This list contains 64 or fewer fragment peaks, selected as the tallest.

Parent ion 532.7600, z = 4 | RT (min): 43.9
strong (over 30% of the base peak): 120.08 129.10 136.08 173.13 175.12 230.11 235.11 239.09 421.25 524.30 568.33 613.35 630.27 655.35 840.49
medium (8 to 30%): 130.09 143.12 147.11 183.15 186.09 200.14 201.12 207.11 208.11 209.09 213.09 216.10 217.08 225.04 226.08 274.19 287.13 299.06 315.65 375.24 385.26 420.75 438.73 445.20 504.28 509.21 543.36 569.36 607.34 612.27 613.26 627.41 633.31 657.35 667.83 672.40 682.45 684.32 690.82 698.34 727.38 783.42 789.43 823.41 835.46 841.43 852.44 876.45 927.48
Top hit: TQSQQGLQENSSGQSFFVR - good, 90%
Mass error: +6.0 ppm | Share of listed intensity explained: 35% | Backbone bonds with an ion: 9 of 18 | Organism: Homo sapiens | Observed mass: 2127.011 Da
Assigned peaks:
421.25: y3
655.35: y5
120.08: F immonium
175.12: y1
568.33: y4
230.11: b2
274.19: y2
927.48: y8
823.41: y7-NH3
783.42: y6
612.27: b6-H2O
445.20: b4
684.32: y12-H2O^2
613.26: b6-NH3
213.09: b2-NH3

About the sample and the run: In terms of species, the sample is from Homo sapiens. Cleaved with trypsin. Fragmentation was done with HCD.